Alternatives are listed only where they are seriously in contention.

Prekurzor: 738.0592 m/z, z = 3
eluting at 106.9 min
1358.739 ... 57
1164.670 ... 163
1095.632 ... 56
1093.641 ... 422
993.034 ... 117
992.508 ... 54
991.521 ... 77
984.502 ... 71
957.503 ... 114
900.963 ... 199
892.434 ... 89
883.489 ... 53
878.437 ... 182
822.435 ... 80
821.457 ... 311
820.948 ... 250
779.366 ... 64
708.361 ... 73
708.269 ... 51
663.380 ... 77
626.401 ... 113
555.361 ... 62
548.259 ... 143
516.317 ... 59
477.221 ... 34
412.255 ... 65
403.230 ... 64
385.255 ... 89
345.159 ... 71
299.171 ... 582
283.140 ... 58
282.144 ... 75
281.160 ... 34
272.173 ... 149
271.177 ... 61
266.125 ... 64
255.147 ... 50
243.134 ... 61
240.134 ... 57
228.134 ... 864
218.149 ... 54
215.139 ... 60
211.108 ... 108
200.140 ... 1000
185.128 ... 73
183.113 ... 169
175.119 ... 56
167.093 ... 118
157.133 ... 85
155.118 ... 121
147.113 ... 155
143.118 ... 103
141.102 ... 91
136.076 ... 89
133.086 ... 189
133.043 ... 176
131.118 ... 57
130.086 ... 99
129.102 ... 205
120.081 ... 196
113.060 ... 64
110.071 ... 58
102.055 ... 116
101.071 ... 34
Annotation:
m/z 175.12: y(1)
m/z 272.17: y(2)
m/z 385.26: y(3)
m/z 555.36: y(5)
m/z 626.40: y(6)
m/z 883.49: y(8)
m/z 1093.64: y(10)
m/z 1164.67: y(11)
m/z 1358.74: y(12)
m/z 820.95: y(15)^2
m/z 900.96: y(16)^2
m/z 957.50: y(17)^2
m/z 993.03: y(18)^2
m/z 228.13: b(2)
m/z 299.17: b(3)
m/z 412.26: b(4)
m/z 255.15: y(2)-17
m/z 984.50: y(18)-17^2
m/z 211.11: b(2)-17
m/z 281.16: b(3)-18
m/z 282.14: b(3)-17
m/z 200.14: a(2)
m/z 271.18: a(3)
m/z 157.13: internal-LA-28
m/z 185.13: internal-LA
m/z 266.13: internal-H(cam)A
m/z 283.14: internal-PAN
m/z 345.16: internal-ALC(cam)
m/z 477.22: internal-PANH(cam)
m/z 548.26: internal-PANH(cam)A
m/z 101.07: Q immonium
m/z 102.06: E immonium
m/z 110.07: H immonium
m/z 133.04: C(cam) immonium
Proposed peptide: NLALC(cam)PANH(cam)APLQEAAVIPR (confidence 85%)
Mods: carbamidomethylation on C5 and carbamidomethylation on H9
Chemical formula: C96H158N30O28S
Bonds covered: 13 of 19
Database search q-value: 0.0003
Organism: Homo sapiens
Neutral mass: 2211.156 Da

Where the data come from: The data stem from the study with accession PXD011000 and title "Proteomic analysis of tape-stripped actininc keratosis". The biological source of the sample is Homo sapiens. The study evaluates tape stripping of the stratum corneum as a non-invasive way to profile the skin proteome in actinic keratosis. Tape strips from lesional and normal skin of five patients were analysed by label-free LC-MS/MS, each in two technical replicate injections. The sample: material: skin stratum corneum (tape strip); clinical group: actinic keratosis lesion. Proteolytic enzyme: trypsin. The instrument in this experiment was Q Exactive; ions were fragmented by HCD.